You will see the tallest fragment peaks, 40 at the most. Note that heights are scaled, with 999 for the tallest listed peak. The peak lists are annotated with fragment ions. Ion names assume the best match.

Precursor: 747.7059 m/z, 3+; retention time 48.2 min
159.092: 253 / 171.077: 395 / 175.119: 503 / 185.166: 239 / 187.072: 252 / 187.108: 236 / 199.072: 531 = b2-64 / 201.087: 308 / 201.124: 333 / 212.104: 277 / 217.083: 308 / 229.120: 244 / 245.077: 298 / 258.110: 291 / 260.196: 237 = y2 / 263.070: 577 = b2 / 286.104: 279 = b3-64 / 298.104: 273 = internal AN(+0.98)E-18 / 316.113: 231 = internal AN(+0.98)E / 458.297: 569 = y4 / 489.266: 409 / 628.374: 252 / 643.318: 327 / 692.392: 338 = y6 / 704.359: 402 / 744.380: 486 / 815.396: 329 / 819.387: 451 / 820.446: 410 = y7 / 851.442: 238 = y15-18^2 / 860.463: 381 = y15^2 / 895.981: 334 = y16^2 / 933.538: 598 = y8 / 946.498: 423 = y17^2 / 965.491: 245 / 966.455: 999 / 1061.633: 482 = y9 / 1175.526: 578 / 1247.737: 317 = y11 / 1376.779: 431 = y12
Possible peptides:
* M(+15.99)DSTAN(+0.98)EVESVKIQSFPTLK (prob. 95%)
Mods: oxidation on M1 and deamidation on N6; Molecular formula: C96H157N23O36S; Cleavages seen: 12 of 19; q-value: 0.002; Precursor neutral mass: 2240.096 Da; Residues whose order the peaks leave open: M1-D2, N6-V8, S10-V11, S15-F16, P17-T18, L19-K20

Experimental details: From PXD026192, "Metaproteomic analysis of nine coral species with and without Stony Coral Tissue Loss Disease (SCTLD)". The sample: organism: Pseudodiploria clivosa; material: coral nubbin (tissue with skeleton). The enzyme used for digestion was trypsin. Note that the instrument was Orbitrap Fusion Lumos.